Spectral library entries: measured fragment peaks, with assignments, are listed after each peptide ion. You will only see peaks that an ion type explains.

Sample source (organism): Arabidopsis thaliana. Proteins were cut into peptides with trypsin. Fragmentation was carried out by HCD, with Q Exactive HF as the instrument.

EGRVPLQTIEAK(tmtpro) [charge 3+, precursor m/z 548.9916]
101.072 18 imm Q
102.056 21 a1+
112.087 5 imm R-NH3
187.144 15 int TI-CO
215.139 6 int TI
226.164 5 y1++
261.146 6 b5-H2O++
270.152 4 b5++
305.215 25 tag ion
343.173 5 b3+
424.231 12 b4-H2O+
432.240 9 b8-H2O++
441.247 5 b8++
442.242 11 b4+
451.320 100 y1+
522.358 46 y2+
624.383 12 a6+
633.388 8 y3-H2O+
634.368 9 b6-H2O+
651.400 40 y3+
652.377 20 b6+
752.448 5 a7+
764.490 5 y4+
780.436 16 b7+
853.489 15 a8+
863.475 21 b8-H2O+
881.484 13 b8+
Est. probability: 99%